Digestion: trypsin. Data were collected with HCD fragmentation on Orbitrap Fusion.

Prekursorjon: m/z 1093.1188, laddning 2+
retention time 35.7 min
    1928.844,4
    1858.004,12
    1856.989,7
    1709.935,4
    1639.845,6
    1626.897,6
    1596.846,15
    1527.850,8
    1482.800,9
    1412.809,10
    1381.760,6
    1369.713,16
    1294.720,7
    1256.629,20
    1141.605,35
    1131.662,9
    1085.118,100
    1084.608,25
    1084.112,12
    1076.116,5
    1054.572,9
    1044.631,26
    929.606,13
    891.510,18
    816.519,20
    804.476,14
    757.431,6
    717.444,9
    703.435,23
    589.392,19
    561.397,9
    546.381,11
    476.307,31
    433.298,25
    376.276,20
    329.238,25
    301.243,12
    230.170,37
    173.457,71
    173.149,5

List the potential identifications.
1) [TMT6plex]-VFINLLDSYSSGNIGK[TMT6plex] (99%)

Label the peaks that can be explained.
230.170: cleaved tag
301.243: a1
329.238: b1
376.276: y1
433.298: y2
476.307: b2
546.381: y3
561.397: a3
589.392: b3
703.435: b4
717.444: y5
804.476: y6
816.519: b5
891.510: y7
929.606: b6
1044.631: b7
1054.572: y8
1084.112: precursor-H2O++
1084.608: precursor-NH3++
1131.662: b8
1141.605: y9
1256.629: y10
1294.720: b9
1369.713: y11
1381.760: b10
1482.800: y12
1596.846: y13
1639.845: b13
1709.935: y14
1856.989: y15
1858.004: y15 iso1